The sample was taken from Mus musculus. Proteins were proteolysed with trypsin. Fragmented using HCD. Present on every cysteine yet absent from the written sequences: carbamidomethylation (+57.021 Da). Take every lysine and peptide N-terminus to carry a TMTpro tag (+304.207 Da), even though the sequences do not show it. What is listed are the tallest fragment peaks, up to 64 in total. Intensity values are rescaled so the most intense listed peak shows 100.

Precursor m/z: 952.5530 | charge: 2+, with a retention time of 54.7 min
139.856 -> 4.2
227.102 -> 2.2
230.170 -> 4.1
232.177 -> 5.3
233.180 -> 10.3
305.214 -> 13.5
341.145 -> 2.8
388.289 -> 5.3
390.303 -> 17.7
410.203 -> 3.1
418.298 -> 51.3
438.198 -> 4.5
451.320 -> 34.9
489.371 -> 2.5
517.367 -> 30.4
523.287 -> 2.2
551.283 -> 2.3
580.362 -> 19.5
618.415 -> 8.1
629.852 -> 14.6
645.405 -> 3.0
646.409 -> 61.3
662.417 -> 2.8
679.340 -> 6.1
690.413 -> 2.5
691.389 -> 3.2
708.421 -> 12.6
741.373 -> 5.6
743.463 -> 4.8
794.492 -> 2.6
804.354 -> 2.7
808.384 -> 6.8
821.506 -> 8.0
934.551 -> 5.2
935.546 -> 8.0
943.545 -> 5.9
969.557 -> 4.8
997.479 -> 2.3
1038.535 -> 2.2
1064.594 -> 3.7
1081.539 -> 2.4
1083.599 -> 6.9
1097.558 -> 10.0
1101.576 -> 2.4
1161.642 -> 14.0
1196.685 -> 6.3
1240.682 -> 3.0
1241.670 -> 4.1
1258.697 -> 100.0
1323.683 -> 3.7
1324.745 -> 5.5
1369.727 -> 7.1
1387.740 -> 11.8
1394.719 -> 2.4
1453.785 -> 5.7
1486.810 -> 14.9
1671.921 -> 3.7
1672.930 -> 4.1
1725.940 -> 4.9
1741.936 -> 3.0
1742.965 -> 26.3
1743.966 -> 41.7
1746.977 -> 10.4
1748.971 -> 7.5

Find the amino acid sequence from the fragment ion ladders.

Precursor neutral mass is 1903.091 Da (m/z 952.5530, charge state 2+).

y series, C-terminal residue first, counted from water plus a proton (19.018):
y1 451.320: +432.302 = K(+304.21)
y2 580.362: +129.042 = E
y3 708.421: +128.059 = Q
y4 821.506: +113.085 = L/I
y5 935.546: +114.040 = N
y6 1064.594: +129.048 = E
y7 1161.642: +97.048 = P
y8 1258.697: +97.055 = P
y9 1387.740: +129.043 = E
y10 1486.810: +99.070 = V
From the last y ion up to MH+: 417.29 = L/I with the terminal +304.21

b ladder, read from the N-terminal end, beginning with a proton (1.007):
b1 418.298: +417.291 = L/I with the terminal +304.21
b2 517.367: +99.069 = V
b3 646.409: +129.042 = E
b4 743.463: +97.054 = P
b6 969.557: +226.094 = a gap, perhaps E + P
b7 1083.599: +114.042 = N
b8 1196.685: +113.086 = L/I
b9 1324.745: +128.060 = Q
b10 1453.785: +129.040 = E
From the end of the b ladder to the whole peptide (MH+, less water): 432.30 = K(+304.21)

The peptide IVEPPENIQEK is the match, with a theoretical mass of 1903.091 Da. The steps do not tell L from I, so the letters chosen there are not shown by the ladders.

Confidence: high, 99%
Fragment annotation:
internal EP: 227.102
intact tag: 305.214
internal PEN: 341.145
a1: 390.303
b1: 418.298
internal PPEN: 438.198
y1: 451.320
a2: 489.371
b2: 517.367
internal PPENI: 551.283
y2: 580.362
a3: 618.415
y8++: 629.852
b3: 646.409
internal PPENIQ: 679.340
y3-H2O: 690.413
y3-NH3: 691.389
y3: 708.421
b4: 743.463
y4: 821.506
y5: 935.546
precursor-H2O++: 943.545
b6: 969.557
y6: 1064.594
b7: 1083.599
y7: 1161.642
b8: 1196.685
y8-H2O: 1240.682
y8-NH3: 1241.670
y8: 1258.697
b9: 1324.745
y9-H2O: 1369.727
y9: 1387.740
b10: 1453.785
y10: 1486.810